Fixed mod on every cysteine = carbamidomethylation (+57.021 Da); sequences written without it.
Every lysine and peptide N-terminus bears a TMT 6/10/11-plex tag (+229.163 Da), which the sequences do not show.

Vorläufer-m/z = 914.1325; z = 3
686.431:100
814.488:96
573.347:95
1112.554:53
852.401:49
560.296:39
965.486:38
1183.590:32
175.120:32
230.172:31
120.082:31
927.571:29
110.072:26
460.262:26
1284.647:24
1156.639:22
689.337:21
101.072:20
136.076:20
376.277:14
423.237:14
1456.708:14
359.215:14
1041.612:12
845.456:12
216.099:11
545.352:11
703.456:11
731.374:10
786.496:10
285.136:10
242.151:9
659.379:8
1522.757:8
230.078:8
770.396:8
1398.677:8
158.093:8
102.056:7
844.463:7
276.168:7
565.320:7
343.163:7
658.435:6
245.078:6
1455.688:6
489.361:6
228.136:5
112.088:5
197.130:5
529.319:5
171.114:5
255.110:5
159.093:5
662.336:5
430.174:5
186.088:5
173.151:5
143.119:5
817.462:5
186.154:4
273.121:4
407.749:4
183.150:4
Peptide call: ETLLQLNDEGNTAFLYEHFTR [0.99]
Mods: only the fixed ones
Chemical formula: C120[13C]4H187N30[15N]O39
Monoisotopic mass: 2739.3707 Da
Mass error: +1.8 ppm
Matched intensity: 86%
Bonds covered: 20 of 20
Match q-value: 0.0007
Protein match: Lipid-A-disaccharide synthase (lpxB, Q0KA29)
Position in protein: 355-375
Species: Cupriavidus necator
Order taken from the database: none
What each peak is: Imm-Q at 101.07 | Imm-E at 102.06 | Imm-H at 110.07 | Imm-R-NH3 at 112.09 | Imm-F at 120.08 | Imm-Y at 136.08 | y1-NH3 at 158.09 | y1 at 175.12 | internal NT at 216.10 | internal LN at 228.14 | internal ND at 230.08 | cleaved tag at 230.17 | internal LQ at 242.15 | internal DE at 245.08 | internal GNT-H2O at 255.11 | internal GNT at 273.12 | y2 at 276.17 | internal HF at 285.14 | internal LND at 343.16 | b1 at 359.22 | y3 at 423.24 | internal YEH at 430.17 | b2 at 460.26 | a3 at 545.35 | y4 at 560.30 | b3 at 573.35 | a4 at 658.44 | b4 at 686.43 | y5 at 689.34 | a5 at 786.50 | b5 at 814.49 | y6 at 852.40 | b6 at 927.57 | y7 at 965.49 | b7 at 1041.61 | y8 at 1112.55 | b8 at 1156.64 | y9 at 1183.59 | y10 at 1284.65 | y11 at 1398.68 | y12 at 1455.69

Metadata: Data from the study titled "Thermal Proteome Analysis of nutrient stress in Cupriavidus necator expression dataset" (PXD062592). The biological source of the sample is Cupriavidus necator H16. Sample details: strain: H16; material: cells. The proteins underwent trypsin digestion. Note that the instrument was Q Exactive. Note that fragments of known charge are reported as if singly charged.